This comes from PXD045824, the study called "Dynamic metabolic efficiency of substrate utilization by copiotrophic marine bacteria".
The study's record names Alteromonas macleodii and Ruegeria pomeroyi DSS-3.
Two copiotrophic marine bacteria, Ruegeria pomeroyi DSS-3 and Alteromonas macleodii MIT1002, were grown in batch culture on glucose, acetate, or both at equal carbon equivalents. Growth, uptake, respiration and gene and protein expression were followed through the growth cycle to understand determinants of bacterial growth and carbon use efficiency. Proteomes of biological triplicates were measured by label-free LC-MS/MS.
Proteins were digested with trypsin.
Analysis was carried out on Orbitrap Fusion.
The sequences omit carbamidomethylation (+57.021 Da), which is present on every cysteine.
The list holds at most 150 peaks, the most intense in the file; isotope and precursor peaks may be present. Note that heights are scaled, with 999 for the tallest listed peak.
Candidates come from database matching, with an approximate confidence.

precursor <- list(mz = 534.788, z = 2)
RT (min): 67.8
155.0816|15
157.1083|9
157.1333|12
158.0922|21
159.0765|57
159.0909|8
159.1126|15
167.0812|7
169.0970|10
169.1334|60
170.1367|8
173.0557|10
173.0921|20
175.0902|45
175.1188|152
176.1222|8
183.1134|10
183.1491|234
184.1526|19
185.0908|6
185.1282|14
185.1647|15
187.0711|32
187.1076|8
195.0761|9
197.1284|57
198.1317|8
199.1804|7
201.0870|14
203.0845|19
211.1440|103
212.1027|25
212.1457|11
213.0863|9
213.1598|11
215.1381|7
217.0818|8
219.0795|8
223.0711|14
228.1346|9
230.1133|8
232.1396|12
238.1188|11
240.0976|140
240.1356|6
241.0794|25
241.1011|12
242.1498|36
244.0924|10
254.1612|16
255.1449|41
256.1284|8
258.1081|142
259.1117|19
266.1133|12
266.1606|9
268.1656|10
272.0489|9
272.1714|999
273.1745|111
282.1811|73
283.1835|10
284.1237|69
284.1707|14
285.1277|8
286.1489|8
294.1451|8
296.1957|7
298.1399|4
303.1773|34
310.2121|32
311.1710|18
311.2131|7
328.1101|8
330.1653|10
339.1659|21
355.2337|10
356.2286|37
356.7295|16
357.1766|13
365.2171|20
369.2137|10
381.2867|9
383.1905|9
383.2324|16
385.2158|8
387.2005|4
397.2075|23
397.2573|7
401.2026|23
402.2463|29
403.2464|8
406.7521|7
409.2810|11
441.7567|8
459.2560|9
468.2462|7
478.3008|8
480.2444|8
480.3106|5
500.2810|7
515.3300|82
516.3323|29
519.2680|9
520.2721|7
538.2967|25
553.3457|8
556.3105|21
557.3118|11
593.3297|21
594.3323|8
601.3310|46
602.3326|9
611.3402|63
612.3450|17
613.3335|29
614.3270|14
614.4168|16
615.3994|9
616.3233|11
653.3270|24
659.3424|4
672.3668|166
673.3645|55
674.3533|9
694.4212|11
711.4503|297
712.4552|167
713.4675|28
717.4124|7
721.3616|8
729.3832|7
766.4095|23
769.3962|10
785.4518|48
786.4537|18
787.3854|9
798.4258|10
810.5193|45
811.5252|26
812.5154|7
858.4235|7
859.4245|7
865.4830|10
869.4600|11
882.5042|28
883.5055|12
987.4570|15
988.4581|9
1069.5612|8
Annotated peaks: 175.12 [y1 +R], 272.17 [y2 +P], 387.20 [y3 +D], 500.28 [y4 +L], 601.33 [y5 +T], 672.37 [y6 +A], 785.45 [y7 +I], 882.50 [y8 +P], 441.76 [y8++], 187.07 [b2 +DA], 284.12 [b3 +P], 397.21 [b4 +I], 468.25 [b5 +A], 157.11 [y1-H2O], 158.09 [y1-NH3], 254.16 [y2-H2O], 255.14 [y2-NH3], 865.48 [y8-NH3], 266.11 [b3-H2O], 159.08 [a2], 256.13 [a3], 369.21 [a4], 155.08 [int AT-H2O], 157.13 [int IA-CO], 169.10 [int AP], 173.09 [int AT], 183.15 [int PI-CO], 185.09 [int DP-CO], 185.13 [int IA], 197.13 [int TL-H2O], 211.14 [int PI], 213.09 [int DP], 215.14 [int TL], 282.18 [int API], 330.17 [int TLD], 401.20 [int ATLD], 611.34 [int PIATLD], 176.12 [y1 M+1], 184.15 [int PI-CO M+1], 198.13 [int TL-H2O M+1], 212.15 [int PI M+1], 273.17 [y2 M+1], 283.18 [int API M+1], 285.13 [b3 M+1], 602.33 [y5 M+1], 612.35 [int PIATLD M+1], 673.36 [y6 M+1], 786.45 [y7 M+1], 883.51 [y8 M+1]
Candidate sequences:
1. DAPIATLDPR, 0.99
Calculated monoisotopic mass: 1067.5611 Da
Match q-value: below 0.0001
Organism: Ruegeria pomeroyi
Order taken from the database: D1-A2
Probable second peptide in the scan: EQVPVLVAGR (2+), giving 232.14 [y2], 258.11 [b2], 303.18 [y3], 357.18 [b3], 402.25 [y4], 515.33 [y5], 711.45 [y7], 810.52 [y8]